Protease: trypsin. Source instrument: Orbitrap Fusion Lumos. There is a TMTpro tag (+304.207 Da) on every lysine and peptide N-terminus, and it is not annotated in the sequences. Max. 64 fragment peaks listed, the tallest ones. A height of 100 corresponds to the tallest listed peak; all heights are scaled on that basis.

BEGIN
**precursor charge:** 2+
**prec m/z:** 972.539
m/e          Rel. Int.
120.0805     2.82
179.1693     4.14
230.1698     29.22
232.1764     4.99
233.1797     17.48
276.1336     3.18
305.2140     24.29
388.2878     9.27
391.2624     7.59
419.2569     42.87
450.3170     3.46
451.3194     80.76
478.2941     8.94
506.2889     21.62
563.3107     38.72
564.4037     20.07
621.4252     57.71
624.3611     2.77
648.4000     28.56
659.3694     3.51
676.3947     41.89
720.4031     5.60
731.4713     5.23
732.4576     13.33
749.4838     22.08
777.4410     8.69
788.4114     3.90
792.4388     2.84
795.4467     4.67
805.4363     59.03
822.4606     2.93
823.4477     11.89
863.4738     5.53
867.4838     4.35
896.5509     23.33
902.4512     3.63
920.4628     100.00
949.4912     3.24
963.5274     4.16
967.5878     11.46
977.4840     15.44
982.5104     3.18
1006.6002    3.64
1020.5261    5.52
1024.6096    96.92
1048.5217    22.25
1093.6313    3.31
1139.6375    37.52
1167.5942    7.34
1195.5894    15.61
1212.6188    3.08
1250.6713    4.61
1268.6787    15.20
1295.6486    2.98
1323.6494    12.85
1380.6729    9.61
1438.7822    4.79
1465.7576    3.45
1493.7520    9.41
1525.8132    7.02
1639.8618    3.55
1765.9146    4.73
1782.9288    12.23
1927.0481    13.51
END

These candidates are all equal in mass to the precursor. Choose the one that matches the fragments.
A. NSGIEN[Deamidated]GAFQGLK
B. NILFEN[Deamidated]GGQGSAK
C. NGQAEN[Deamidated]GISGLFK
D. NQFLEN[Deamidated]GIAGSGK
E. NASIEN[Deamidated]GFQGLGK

Chosen: A (NSGIEN[Deamidated]GAFQGLK). Matching b and y ions: 23 for A, 4 for B, 4 for C, 5 for D and 7 for E.

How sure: 99%
Peak identities: 451.3194 [y1], 564.4037 [y2], 621.4252 [y3], 749.4838 [y4], 896.5509 [y5], 967.5878 [y6], 1024.6096 [y7], 1139.6375 [y8], 1268.6787 [y9], 1438.7822 [y11], 1525.8132 [y12], 419.2569 [b1], 506.2889 [b2], 563.3107 [b3], 676.3947 [b4], 805.4363 [b5], 920.4628 [b6], 977.4840 [b7], 1048.5217 [b8], 1195.5894 [b9], 1323.6494 [b10], 1380.6729 [b11], 1493.7520 [b12], 731.4713 [y4-18], 732.4576 [y4-17], 1250.6713 [y9-18], 659.3694 [b4-17], 788.4114 [b5-17], 902.4512 [b6-18], 391.2624 [a1], 478.2941 [a2], 648.4000 [a4], 777.4410 [a5], 949.4912 [a7], 1020.5261 [a8], 1167.5942 [a9], 1295.6486 [a10], 1465.7576 [a12], 963.5274 [precursor-18^2], 276.1336 [int FQ], 120.0805 [immonium F], 305.2140 [tag ion]